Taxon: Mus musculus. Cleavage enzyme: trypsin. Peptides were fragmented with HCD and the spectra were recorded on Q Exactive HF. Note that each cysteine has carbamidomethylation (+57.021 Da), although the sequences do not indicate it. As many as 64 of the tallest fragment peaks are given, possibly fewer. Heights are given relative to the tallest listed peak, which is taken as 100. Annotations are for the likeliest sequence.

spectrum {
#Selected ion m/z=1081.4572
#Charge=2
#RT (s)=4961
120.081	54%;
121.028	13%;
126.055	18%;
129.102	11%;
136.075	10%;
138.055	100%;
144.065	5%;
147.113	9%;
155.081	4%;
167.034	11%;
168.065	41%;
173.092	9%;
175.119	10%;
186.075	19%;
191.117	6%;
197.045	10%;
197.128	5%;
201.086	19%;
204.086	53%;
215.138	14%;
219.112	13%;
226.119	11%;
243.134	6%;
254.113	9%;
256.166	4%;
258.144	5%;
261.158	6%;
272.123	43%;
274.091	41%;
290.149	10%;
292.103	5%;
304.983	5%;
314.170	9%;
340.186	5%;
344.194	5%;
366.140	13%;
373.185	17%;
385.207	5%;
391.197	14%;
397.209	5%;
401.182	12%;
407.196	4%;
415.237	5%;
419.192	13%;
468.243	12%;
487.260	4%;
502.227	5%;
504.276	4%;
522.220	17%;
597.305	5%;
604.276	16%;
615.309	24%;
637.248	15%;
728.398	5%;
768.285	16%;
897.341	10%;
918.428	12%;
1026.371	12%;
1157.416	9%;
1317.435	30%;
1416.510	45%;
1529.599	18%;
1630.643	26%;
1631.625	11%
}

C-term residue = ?
K, lysine.

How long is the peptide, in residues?
A total of 18 residues.

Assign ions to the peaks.
120.08 = F immonium; 129.10 = y1-H2O; 147.11 = y1; 173.09 = a2; 191.12 = internal AF-CO; 197.13 = internal LT-H2O; 201.09 = b2; 215.14 = internal LT; 219.11 = internal AF; 254.11 = b3-H2O; 258.14 = y2-H2O; 261.16 = internal FL; 272.12 = b3; 290.15 = internal AAF; 391.20 = a4; 401.18 = b4-H2O; 407.20 = y3; 419.19 = b4; 522.22 = y4; 615.31 = b6-H2O; 637.25 = y5; 728.40 = b7-H2O; 768.29 = y6; 897.34 = y7; 1026.37 = y8; 1157.42 = y9; 1317.44 = y10; 1416.51 = y11; 1529.60 = y12; 1630.64 = y13

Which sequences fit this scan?
EAAFLTIVCMEEMDDMEK
ID confidence: confident

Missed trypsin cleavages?
None present.

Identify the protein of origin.
Gamma-interferon-inducible lysosomal thiol reductase (Ifi30, Q9ESY9), residues 137 to 154.